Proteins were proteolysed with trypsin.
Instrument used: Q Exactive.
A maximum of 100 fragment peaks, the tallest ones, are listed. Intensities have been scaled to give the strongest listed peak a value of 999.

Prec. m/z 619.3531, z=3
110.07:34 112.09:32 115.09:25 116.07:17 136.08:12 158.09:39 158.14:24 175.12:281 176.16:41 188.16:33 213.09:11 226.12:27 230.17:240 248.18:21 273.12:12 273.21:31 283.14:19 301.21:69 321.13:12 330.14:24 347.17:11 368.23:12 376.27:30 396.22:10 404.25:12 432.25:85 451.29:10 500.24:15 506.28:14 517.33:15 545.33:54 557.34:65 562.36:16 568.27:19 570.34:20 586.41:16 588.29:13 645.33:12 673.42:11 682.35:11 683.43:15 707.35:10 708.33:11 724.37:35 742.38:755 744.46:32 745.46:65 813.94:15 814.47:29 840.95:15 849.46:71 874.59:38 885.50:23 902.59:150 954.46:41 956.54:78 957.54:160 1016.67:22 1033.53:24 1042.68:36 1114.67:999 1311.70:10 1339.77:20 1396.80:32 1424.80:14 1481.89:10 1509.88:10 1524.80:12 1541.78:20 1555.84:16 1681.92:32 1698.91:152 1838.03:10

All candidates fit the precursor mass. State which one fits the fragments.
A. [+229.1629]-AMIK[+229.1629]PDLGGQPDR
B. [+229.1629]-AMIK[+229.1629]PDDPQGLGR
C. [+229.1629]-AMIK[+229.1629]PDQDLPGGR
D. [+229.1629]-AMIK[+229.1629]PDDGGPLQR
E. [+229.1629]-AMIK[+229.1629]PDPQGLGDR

It's E: [+229.1629]-AMIK[+229.1629]PDPQGLGDR. Number of matched b and y ions: 12 for A, 12 for B, 12 for C, 13 for D and 16 for E.

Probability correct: 0.99
Annotated peaks: {"R-NH3 immonium": 112.09, "y1-NH3": 158.09, "y1": 175.12, "int PD": 213.09, "int PQ": 226.12, "intact tag": 230.17, "y2-NH3": 273.12, "a1": 273.21, "int PQG": 283.14, "b1": 301.21, "y3-NH3": 330.14, "y3": 347.17, "int PQGL": 396.22, "a2": 404.25, "b2": 432.25, "y5-NH3": 500.24, "a3": 517.33, "b3": 545.33, "int PQGLGD": 568.27, "int K[+229.1629]PD": 570.34, "y6": 645.33, "int IK[+229.1629]PD": 683.43, "y7-H2O": 724.37, "y7": 742.38, "a4": 874.59, "b4": 902.59, "y9": 954.46, "b6": 1114.67, "b8": 1339.77, "b9": 1396.80, "y11": 1424.80, "a10": 1481.89, "b10": 1509.88, "y12": 1555.84, "b12": 1681.92}